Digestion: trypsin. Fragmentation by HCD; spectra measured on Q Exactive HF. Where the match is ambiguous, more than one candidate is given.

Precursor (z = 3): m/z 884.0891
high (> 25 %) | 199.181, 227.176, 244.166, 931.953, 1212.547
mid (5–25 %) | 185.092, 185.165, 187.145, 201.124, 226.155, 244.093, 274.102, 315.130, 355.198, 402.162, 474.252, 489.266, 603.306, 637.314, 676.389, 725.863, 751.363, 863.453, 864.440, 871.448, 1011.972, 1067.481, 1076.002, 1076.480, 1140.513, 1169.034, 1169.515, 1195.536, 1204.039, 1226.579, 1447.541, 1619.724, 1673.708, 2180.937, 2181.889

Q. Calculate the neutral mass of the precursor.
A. (m/z − 1.00728) × 3 = 2649.245 Da.

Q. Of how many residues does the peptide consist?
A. The peptide is 22 residues long.

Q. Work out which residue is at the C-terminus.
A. Lysine, i.e. K.

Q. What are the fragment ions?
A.
mz,ion
199.181,a2
201.124,int. LS
226.155,y2-18
227.176,b2
244.166,y2
274.102,int. SGE
315.130,int. GEQ
355.198,y3-18
402.162,int. SGEQ
474.252,y4
489.266,y8(2+)
637.314,y5
725.863,y12(2+)
751.363,y6
864.440,y7
931.953,y15(2+)
1011.972,y16(2+)
1067.481,y17-17(2+)
1076.002,y17(2+)
1140.513,y18(2+)
1169.034,y19(2+)
1195.536,b20-17(2+)
1204.039,b20(2+)
1212.547,y20(2+)
1673.708,b14

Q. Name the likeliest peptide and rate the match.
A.
#1 LLSGEQC(cam)PEWSRDDILNYTEPK: 99%